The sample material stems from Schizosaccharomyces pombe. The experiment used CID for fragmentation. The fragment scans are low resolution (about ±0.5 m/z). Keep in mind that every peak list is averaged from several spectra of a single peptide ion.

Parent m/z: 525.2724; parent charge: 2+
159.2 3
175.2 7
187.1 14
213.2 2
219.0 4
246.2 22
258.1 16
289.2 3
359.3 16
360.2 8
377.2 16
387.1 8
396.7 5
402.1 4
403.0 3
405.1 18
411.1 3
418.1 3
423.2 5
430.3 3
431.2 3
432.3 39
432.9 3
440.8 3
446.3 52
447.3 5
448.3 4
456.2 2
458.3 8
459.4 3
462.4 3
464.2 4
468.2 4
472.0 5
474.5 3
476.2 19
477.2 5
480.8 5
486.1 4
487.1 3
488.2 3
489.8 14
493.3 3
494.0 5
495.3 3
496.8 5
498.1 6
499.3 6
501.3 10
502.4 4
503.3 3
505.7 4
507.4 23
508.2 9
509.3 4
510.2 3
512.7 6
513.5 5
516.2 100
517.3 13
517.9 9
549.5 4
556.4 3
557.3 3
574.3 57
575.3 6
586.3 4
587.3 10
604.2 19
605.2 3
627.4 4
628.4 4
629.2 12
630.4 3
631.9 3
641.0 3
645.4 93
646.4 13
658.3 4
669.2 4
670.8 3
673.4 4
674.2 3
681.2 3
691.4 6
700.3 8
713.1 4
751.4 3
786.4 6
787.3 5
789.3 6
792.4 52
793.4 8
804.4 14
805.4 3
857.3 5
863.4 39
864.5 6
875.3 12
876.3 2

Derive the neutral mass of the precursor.
That works out to 1048.530 Da: (m/z − 1.00728) × 2.

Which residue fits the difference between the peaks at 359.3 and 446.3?
With a residue mass of 87.0, serine (S) matches the gap of 87.0.

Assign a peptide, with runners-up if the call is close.
GEAFAQSIAR
Confidence: confident

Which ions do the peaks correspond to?
175.2 -> y1 +R | 246.2 -> y2 +A | 359.3 -> y3 +I | 446.3 -> y4 +S | 574.3 -> y5 +Q | 645.4 -> y6 +A | 792.4 -> y7 +F | 863.4 -> y8 +A | 432.3 -> y8^2 | 187.1 -> b2 +GE | 258.1 -> b3 +A | 405.1 -> b4 +F | 476.2 -> b5 +A | 604.2 -> b6 +Q | 804.4 -> b8 +SI | 875.3 -> b9 +A | 387.1 -> b4-18 | 586.3 -> b6-18 | 587.3 -> b6-17 | 786.4 -> b8-18 | 377.2 -> a4 | 516.2 -> precursor-18^2 | 447.3 -> y4 M+1 | 477.2 -> b5 M+1 | 575.3 -> y5 M+1 | 605.2 -> b6 M+1 | 646.4 -> y6 M+1 | 793.4 -> y7 M+1 | 805.4 -> b8 M+1 | 864.5 -> y8 M+1 | 876.3 -> b9 M+1